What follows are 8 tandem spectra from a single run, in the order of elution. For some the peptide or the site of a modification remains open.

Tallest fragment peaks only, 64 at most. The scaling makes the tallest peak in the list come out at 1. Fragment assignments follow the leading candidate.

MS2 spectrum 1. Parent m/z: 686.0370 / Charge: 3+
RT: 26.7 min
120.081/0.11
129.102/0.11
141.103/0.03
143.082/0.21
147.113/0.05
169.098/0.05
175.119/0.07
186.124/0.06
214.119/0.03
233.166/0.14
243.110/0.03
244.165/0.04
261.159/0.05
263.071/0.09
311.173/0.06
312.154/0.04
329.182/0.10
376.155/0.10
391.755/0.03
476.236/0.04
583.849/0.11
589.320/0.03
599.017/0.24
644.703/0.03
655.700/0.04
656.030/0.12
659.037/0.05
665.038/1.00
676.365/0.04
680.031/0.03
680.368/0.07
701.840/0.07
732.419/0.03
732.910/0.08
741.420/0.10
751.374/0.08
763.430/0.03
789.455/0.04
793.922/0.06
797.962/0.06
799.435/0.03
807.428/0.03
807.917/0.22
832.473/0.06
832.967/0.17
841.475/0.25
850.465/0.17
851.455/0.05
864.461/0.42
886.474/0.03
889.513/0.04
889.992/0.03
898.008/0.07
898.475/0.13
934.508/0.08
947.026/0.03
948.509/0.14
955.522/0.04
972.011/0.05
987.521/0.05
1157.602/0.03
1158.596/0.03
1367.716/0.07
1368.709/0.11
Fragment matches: 147.11 y1 +K, 476.24 y4 +AEE, 589.32 y5 +I, 1367.72 y13, 261.16 b2 +IF, 129.10 y1-H2O, 233.17 a2, 120.08 immonium F, 1368.71 y13 isotope
Likeliest peptide: IFNGAGKPLDGGPEIIAEEK with an M+1 precursor
Confidence: 0.65
Next best: anything else (0.35)

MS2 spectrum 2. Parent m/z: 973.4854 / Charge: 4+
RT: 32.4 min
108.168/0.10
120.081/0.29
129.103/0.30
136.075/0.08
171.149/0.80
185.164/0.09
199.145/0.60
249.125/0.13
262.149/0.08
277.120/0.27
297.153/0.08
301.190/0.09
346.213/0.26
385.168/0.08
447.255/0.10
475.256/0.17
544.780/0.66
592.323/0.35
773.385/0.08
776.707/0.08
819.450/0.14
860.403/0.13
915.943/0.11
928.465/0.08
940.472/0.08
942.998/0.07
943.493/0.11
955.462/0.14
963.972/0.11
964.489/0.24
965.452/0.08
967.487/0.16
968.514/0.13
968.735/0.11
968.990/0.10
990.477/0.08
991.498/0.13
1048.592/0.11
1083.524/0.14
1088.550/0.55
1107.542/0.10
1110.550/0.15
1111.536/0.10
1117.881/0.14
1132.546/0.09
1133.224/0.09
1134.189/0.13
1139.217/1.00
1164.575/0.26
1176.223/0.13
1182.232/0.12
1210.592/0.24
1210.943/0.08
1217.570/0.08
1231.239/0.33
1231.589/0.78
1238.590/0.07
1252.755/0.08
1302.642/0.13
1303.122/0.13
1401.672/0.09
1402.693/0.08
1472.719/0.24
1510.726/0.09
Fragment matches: 592.32 y5, 819.45 y7 +NI, 991.50 y9 +GD, 1088.55 y10 +P, 544.78 y10++, 1472.72 y14, 990.48 y18++, 1132.55 y20++ +M[Oxidation]H, 1510.73 y27++, 1139.22 y32+++, 1182.23 y33+++ +E, 199.15 b2 +VV, 346.21 b3 +F, 475.26 b4 +E, 171.15 a2, 968.74 p-H2O++++, 968.99 p-NH3++++, 249.13 int FE-CO, 277.12 int FE, 120.08 immonium F
Likeliest peptide: VVFEPAGAVGEIKTVEM[Oxidation]HHEQLPSAEPGDNIGFNVR with an M+1 precursor
Confidence: 0.35
Next best: VVFEPAGAVGEIKTVEMH[Oxidation]HEQLPSAEPGDNIGFNVR with an M+1 precursor (0.30); VVFEP[Oxidation]AGAVGEIKTVEMHHEQLPSAEPGDNIGFNVR with an M+1 precursor (0.15); VVFEPAGAVGEIKTVEMHH[Oxidation]EQLPSAEPGDNIGFNVR with an M+1 precursor (0.10)

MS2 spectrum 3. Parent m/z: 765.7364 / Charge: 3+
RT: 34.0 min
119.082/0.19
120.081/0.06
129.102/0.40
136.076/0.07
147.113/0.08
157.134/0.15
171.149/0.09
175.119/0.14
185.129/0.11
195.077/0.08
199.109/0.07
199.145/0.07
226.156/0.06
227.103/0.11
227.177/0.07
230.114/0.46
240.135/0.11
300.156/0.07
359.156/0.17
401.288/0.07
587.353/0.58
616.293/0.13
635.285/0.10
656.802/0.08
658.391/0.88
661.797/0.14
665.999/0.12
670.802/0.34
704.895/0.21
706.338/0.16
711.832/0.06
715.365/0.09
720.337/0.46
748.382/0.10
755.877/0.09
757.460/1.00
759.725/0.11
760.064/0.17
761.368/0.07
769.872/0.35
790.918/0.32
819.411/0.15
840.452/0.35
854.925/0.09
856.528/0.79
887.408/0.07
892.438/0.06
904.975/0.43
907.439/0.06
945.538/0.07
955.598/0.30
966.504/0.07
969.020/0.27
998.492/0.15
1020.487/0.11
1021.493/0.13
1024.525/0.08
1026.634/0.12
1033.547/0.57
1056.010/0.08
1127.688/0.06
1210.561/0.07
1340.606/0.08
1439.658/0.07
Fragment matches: none made
Likeliest peptide: no confident match

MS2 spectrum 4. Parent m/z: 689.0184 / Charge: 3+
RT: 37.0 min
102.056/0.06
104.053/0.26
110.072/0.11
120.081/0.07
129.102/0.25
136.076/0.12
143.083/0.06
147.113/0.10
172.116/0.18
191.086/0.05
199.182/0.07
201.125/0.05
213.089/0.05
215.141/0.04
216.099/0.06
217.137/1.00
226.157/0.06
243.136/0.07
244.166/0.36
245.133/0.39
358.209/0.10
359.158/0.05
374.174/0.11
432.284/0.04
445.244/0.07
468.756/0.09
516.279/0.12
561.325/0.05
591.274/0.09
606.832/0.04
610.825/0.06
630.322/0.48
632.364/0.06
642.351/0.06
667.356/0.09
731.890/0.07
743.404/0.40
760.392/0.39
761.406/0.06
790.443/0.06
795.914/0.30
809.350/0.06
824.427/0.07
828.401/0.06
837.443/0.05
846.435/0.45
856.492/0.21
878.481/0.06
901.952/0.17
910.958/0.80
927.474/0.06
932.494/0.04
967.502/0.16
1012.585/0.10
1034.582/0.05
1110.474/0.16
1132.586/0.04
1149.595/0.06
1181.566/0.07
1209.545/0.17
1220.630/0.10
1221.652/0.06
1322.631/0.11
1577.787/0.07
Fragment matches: 147.11 y1 +K, 244.17 y2 +P, 358.21 y3 +N, 445.24 y4 +S, 516.28 y5 +A, 630.32 y6 +N, 743.40 y7 +I, 856.49 y8 +L, 1012.59 y10 +GV, 1149.60 y11 +D[Cation:Na], 1220.63 y12 +A, 610.83 y12++, 667.36 y13++ +I, 731.89 y14++ +E, 760.39 y15++ +G, 795.91 y16++ +A, 846.44 y17++ +T, 910.96 y18++ +E, 967.50 y19++ +L, 245.13 b2 +ML, 374.17 b3 +E, 1110.47 b11, 1209.55 b12 +V, 1322.63 b13 +L, 129.10 y1-H2O, 226.16 y2-H2O, 901.95 y18-H2O++, 217.14 a2, 215.14 int LE-CO, 243.14 int LE, 359.16 int ETAG, 102.06 immonium E, 104.05 immonium M
Likeliest peptide: MLETAGEIADGVLINASNPK plus a sodium ion in place of a proton (+21.982 Da), site not determined
Confidence: 0.90

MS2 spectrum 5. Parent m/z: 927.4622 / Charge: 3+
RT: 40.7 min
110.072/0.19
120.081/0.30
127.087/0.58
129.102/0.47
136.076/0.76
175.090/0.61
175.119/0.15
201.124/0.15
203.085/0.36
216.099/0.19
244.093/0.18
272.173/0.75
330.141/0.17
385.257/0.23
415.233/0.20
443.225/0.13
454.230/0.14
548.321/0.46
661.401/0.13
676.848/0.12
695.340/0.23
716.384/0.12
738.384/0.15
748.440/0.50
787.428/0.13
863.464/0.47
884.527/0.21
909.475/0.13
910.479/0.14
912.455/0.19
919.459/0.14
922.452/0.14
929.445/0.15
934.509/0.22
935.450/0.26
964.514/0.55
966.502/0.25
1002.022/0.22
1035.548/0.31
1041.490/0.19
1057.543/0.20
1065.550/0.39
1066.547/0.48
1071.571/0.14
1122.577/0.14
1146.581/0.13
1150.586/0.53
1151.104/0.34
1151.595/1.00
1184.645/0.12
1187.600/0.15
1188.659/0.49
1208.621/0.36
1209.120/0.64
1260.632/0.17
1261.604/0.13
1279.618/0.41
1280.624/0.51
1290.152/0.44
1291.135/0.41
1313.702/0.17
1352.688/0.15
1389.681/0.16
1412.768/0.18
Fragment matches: 175.12 y1 +R, 272.17 y2 +P, 385.26 y3 +I, 548.32 y4 +Y, 661.40 y5 +I, 748.44 y6 +S, 863.46 y7 +D, 964.51 y8 +T, 1035.55 y9 +A, 1150.59 y10 +N[Deamidated], 1279.62 y11 +E, 1065.55 y18++, 203.09 b2 +AM, 935.45 b8, 1261.60 y11-H2O, 175.09 a2, 454.23 int PLNE, 136.08 immonium Y, 1280.62 y11 isotope
Likeliest peptide: AMYDGIQRPLNEIEN[Deamidated]ATDSIYIPR
Confidence: 0.85
Next best: AMYDGIQRPLN[Deamidated]EIENATDSIYIPR (0.10)

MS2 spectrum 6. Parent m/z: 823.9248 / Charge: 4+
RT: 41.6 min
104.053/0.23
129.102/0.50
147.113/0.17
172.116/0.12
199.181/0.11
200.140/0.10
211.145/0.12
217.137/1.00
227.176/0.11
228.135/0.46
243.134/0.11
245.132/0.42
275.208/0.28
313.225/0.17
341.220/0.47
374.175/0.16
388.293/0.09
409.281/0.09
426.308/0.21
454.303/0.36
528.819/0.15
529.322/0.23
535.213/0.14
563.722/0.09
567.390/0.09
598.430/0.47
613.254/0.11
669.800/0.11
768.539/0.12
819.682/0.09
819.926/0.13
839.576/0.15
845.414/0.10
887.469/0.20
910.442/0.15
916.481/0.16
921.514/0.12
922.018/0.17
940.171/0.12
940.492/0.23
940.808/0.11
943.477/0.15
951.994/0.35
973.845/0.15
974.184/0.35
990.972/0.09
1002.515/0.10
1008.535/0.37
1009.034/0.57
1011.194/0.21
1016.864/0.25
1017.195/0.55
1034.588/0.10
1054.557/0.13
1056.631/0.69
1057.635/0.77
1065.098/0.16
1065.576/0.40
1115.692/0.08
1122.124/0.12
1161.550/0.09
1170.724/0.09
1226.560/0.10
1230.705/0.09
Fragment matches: 147.11 y1 +K, 275.21 y2 +K, 388.29 y3 +I, 598.43 y5 +PL, 768.54 y7 +AV, 839.58 y8 +A, 1115.69 y10 +FE, 1230.71 y11 +D, 921.51 y17++, 1034.59 y19++ +LI, 916.48 y26+++, 940.17 y27+++ +A, 973.85 y28+++ +T, 1016.86 y29+++ +E, 1054.56 y30+++ +L, 245.13 b2 +ML, 374.18 b3 +E, 845.41 b8, 129.10 y1-H2O, 217.14 a2, 819.68 p-NH3++++, 341.22 int LIN, 104.05 immonium M, 819.93 p-NH3++++ isotope, 922.02 y17++ isotope, 974.18 y28+++ isotope, 1017.20 y29+++ isotope
Likeliest peptide: MLETAGEIADGVLINASNPKDFEAAVPLIKK and a calcium ion in place of two protons (+37.947 Da), position not fixed by the fragments
Confidence: 0.90

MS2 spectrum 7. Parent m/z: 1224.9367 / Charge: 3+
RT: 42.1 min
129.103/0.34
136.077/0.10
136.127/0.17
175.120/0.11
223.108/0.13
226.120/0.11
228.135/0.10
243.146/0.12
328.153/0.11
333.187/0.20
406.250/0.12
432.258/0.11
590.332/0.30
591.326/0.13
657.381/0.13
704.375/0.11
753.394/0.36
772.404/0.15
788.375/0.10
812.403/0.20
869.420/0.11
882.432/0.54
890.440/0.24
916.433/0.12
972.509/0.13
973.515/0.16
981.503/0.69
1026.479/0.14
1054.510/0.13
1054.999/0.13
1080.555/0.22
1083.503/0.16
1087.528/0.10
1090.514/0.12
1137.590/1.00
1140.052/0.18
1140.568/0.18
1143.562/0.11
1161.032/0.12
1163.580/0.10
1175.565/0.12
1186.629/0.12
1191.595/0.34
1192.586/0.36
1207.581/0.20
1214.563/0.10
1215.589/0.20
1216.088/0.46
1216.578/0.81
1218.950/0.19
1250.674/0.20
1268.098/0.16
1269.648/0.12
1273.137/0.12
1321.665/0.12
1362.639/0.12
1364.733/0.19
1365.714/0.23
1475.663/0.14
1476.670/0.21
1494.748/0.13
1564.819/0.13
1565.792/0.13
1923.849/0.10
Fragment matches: 175.12 y1 +R, 333.19 y3 +TG, 432.26 y4 +V, 590.33 y6 +GT, 753.39 y7 +Y, 882.43 y8 +E, 981.50 y9 +V, 1080.56 y10 +V, 1137.59 y11 +G, 1250.67 y12 +L, 1365.71 y13 +D, 1494.75 y14 +E, 1565.79 y15 +A, 1192.59 y22++, 704.38 b6, 890.44 b8 +GE, 1191.60 b11 +GPF, 1268.10 b23++, 916.43 b17-H2O++, 223.11 a2, 328.15 int PTE, 136.08 immonium Y
Likeliest peptide: SYPTRVGEGPFPTEMSLQEAEDLGVVEYGTVTGR with an M+1 precursor
Confidence: 0.98

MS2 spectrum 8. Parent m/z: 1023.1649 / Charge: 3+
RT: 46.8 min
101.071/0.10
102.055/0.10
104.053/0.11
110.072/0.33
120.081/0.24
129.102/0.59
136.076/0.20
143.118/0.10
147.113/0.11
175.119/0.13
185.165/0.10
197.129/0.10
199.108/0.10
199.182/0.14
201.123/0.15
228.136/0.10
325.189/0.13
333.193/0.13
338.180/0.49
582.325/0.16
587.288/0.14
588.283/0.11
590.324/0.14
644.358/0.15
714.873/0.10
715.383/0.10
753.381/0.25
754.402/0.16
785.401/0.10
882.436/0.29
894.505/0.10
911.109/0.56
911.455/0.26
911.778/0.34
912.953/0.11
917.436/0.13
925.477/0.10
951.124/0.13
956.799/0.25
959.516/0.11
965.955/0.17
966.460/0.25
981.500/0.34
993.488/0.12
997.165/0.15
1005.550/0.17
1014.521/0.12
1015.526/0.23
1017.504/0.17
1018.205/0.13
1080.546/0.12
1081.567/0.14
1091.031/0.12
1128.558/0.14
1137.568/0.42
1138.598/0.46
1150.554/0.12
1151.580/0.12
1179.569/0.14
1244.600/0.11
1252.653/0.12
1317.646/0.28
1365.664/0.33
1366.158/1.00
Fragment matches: 175.12 y1 +R, 333.19 y3 +TG, 590.32 y6 +GTV, 753.38 y7 +Y, 882.44 y8 +E, 981.50 y9 +V, 1137.57 y11 +GV, 587.29 b6, 129.10 a2, 101.07 immonium Q, 102.06 immonium E, 104.05 immonium M, 120.08 immonium F, 136.08 immonium Y
Likeliest peptide: VGEGPFPTEMSLQEAEDLGVVEYGTVTGR
Confidence: 0.75
Next best: VGEGPFPTEMSLQEAENLGVVEYGTVTGR with an M+1 precursor (0.10); anything else (0.15)

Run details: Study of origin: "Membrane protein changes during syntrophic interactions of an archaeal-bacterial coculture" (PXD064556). Organisms in this study: Nitratidesulfovibrio vulgaris str. Hildenborough and Methanococcus maripaludis S2. Digestion of the proteins employed trypsin. The mass spectrometer used was Orbitrap Exploris 480, with HCD as the fragmentation method.